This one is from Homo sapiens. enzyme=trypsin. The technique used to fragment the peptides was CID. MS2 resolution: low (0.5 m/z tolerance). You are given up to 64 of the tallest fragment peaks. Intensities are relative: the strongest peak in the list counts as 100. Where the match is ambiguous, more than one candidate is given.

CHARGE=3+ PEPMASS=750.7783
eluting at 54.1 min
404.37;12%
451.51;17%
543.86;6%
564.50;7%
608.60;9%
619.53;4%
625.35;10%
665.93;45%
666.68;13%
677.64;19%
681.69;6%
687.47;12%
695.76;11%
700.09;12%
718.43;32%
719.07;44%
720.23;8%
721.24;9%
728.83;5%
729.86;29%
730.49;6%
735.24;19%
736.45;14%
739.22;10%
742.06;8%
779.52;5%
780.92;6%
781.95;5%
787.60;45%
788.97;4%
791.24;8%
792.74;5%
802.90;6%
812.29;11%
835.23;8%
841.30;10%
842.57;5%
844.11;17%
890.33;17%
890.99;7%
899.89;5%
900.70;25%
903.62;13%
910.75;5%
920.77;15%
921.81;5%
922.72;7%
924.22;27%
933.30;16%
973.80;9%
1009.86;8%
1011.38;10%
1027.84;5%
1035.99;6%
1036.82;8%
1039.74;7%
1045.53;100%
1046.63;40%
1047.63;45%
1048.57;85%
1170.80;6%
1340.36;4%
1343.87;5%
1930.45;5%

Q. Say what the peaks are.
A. 451.51 = y1+ +K[+304.2071], 564.50 = y2+ +L, 677.64 = y3+ +L, 792.74 = y4+ +D, 920.77 = y5+ +Q, 1035.99 = y6+ +D, 842.57 = y9++ +SK[+304.2071]E, 924.22 = y10++ +Y, 404.37 = b1+ +[+304.2071]-V, 543.86 = b4++ +YSK[+304.2071], 608.60 = b5++ +E, 665.93 = b6++ +D, 729.86 = b7++ +Q, 787.60 = b8++ +D, 844.11 = b9++ +L, 900.70 = b10++ +L, 903.62 = y5-NH3+, 721.24 = b7-H2O++, 835.23 = b9-H2O++, 921.81 = y5+ 13C

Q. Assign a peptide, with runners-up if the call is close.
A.
- [+304.2071]-VYSK[+304.2071]EDQDLLK[+304.2071] (confident, 99%)

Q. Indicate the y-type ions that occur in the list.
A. y1, y2, y3, y4, y5, y6, y9 and y10.